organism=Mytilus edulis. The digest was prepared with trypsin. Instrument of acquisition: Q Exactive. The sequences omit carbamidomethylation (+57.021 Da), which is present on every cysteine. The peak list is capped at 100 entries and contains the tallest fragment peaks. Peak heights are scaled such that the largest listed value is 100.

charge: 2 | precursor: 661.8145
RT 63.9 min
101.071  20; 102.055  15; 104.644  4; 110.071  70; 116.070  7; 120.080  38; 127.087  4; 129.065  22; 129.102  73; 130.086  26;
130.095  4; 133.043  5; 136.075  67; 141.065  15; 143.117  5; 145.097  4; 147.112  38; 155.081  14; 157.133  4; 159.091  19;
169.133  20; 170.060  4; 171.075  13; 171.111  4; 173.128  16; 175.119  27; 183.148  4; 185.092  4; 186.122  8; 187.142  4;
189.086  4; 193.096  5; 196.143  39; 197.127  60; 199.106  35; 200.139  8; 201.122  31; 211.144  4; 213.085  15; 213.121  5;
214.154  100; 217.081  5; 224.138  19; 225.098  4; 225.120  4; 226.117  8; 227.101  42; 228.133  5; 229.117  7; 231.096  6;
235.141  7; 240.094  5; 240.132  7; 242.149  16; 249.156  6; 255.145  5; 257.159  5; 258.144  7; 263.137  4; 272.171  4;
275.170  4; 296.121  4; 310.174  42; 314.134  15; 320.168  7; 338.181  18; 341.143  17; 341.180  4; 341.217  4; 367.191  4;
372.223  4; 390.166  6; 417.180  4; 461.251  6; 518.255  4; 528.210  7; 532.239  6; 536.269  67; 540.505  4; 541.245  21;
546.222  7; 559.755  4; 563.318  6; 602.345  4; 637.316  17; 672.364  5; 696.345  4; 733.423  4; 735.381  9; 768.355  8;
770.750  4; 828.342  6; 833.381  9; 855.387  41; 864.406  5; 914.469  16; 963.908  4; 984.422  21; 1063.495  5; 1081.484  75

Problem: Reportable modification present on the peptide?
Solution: Negative.

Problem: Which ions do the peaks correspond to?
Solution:
a1+ 101.071
imm. E 102.055
y1-H2O+ 129.102
y1-NH3+ 130.086
imm. Y 136.075
y1+ 147.112
a2+ 214.154
b2-H2O+ 224.138
b2-NH3+ 225.120
b2+ 242.149
PES-H2O internal 296.121
y2+ 310.174
PES internal 314.134
PEY internal 390.166
SMTP internal 417.180
y4-H2O+ 518.255
y9-H2O++ 532.239
y4+ 536.269
y9++ 541.245
PESMT internal 546.222
y5+ 637.316
y6+ 768.355
y7+ 855.387
y8+ 984.422
y9+ 1081.484

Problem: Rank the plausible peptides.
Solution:
- QLPESMTPEYK (confident, 99%)